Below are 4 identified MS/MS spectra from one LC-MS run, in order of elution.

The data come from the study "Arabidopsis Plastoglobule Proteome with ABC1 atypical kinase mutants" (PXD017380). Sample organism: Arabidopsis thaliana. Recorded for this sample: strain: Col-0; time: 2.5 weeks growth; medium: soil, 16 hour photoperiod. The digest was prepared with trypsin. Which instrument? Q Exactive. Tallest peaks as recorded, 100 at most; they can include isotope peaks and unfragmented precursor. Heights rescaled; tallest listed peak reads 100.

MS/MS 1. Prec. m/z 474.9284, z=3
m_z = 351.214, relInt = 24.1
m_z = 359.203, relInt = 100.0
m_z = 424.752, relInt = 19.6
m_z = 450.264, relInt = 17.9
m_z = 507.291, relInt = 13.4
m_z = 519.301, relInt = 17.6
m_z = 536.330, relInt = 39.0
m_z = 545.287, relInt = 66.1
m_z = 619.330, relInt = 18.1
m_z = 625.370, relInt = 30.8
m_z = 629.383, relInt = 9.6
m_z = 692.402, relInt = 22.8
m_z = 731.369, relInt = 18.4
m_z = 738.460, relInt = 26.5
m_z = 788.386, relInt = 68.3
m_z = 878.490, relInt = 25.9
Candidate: GKPPGVVGWWPSR
Match probability: 90%
Fragment assignments: 359.203 y3 | 507.291 int(PPGVVG) | 519.301 b6-NH3 | 536.330 b6 | 545.287 y4 | 619.330 y11++ | 692.402 b8 | 731.369 y5 | 788.386 y6 | 878.490 b9

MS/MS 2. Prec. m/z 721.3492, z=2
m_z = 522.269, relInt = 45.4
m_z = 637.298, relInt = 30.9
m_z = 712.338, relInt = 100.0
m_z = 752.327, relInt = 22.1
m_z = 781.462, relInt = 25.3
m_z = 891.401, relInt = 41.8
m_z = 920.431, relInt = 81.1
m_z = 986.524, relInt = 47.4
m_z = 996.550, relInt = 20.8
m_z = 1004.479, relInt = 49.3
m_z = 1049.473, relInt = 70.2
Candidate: FSWLRDDEFAR
Match probability: 90%
Fragment assignments: 522.269 y4 | 637.298 y5 | 712.338 precursor-H2O++ | 752.327 y6 | 891.401 y7-NH3 | 920.431 b7 | 1004.479 y8-NH3 | 1049.473 b8

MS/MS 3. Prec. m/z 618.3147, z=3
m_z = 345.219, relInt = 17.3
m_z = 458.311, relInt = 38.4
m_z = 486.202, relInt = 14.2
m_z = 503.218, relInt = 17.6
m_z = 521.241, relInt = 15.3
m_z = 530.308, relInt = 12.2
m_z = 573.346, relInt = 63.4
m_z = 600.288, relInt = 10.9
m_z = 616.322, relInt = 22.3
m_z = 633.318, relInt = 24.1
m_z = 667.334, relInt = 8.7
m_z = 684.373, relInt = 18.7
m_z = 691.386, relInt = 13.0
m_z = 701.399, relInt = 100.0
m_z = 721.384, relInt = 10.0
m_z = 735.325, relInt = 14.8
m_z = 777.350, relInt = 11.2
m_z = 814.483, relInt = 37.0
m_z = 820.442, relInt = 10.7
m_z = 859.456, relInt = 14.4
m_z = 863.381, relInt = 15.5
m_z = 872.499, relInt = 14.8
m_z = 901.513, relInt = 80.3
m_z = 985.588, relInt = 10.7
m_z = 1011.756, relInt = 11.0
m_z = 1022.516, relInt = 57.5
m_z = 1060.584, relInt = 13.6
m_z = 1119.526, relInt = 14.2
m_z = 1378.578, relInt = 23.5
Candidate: QQYTLC[Carbamidomethyl]SASLQDIVAR
Match probability: 90%
Fragment assignments: 458.311 y4 | 521.241 b4 | 573.346 y5 | 616.322 b5-H2O | 684.373 y6-NH3 | 701.399 y6 | 814.483 y7 | 863.381 b7-H2O | 901.513 y8

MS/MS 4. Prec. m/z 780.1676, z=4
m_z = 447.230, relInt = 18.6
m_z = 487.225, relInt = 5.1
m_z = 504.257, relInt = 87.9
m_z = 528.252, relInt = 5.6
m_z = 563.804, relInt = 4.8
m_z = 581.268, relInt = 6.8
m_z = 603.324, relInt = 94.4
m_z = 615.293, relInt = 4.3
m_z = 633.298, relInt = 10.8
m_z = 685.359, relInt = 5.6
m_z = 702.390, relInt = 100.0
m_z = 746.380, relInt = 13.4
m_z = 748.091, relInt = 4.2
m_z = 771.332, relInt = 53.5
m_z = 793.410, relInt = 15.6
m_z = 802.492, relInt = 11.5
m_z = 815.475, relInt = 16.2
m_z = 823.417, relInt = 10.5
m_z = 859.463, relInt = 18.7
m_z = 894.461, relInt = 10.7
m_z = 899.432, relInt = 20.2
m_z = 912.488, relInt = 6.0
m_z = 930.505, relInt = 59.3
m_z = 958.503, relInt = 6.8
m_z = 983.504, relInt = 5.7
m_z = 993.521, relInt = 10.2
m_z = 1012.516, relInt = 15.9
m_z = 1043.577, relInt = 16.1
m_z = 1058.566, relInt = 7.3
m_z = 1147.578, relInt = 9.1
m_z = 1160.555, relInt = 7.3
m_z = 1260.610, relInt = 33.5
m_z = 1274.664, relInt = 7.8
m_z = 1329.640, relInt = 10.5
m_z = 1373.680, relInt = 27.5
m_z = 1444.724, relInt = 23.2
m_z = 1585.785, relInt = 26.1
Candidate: VVM[Oxidation]ATDLLALTM[Oxidation]LKPPGEFGADIVVGSGQR
Match probability: 90%
Fragment assignments: 447.230 y4 | 487.225 y5-NH3 | 504.257 y5 | 528.252 int(PPGEF) | 603.324 y6 | 615.293 b6-H2O | 633.298 b6 | 685.359 y7-NH3 | 702.390 y7 | 746.380 b7 | 793.410 y16++ | 815.475 y8 | 859.463 b8 | 912.488 b9-H2O | 930.505 b9 | 1043.577 b10 | 1058.566 y11 | 1373.680 y14-H2O | 1585.785 y16